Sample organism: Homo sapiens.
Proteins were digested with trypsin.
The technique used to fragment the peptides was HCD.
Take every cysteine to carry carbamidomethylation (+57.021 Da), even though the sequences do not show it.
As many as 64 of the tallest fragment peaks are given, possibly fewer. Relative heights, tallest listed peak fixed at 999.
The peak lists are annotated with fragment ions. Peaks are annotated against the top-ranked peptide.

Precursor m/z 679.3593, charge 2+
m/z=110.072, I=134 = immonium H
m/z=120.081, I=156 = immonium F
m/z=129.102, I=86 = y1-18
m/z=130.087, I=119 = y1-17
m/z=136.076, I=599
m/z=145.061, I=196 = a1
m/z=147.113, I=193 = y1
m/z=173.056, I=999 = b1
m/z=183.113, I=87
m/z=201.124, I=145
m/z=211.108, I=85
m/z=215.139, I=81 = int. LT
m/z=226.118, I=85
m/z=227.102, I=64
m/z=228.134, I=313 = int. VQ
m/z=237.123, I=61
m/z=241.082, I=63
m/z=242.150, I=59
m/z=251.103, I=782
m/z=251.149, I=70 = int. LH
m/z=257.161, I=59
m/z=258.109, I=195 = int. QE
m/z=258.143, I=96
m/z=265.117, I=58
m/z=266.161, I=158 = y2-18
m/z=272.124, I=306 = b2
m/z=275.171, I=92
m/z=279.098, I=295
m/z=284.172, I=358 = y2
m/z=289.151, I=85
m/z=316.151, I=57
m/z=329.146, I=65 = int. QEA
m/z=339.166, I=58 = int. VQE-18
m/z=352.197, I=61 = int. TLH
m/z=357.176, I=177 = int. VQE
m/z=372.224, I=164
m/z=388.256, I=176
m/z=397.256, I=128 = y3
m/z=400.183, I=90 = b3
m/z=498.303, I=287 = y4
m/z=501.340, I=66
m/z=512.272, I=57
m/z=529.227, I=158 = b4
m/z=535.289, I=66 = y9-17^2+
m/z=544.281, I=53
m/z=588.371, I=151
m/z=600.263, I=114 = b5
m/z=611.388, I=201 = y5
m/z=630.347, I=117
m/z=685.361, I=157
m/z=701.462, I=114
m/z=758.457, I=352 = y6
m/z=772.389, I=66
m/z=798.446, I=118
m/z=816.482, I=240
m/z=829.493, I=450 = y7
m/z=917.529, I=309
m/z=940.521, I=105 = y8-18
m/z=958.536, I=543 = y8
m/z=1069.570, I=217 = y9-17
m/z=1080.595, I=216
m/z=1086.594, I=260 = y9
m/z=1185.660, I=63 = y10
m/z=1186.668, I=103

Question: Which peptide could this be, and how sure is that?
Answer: (+43.01)-EVQEAFLTLHK, probability 99%
Probably mixed in: DYYTDLSILQK, 2+, precursor 679.84. Ions: y2 275.171, b2 279.098, y3 388.256, y4 501.340, y5 588.371, y7 816.482, y8 917.529, y9 1080.595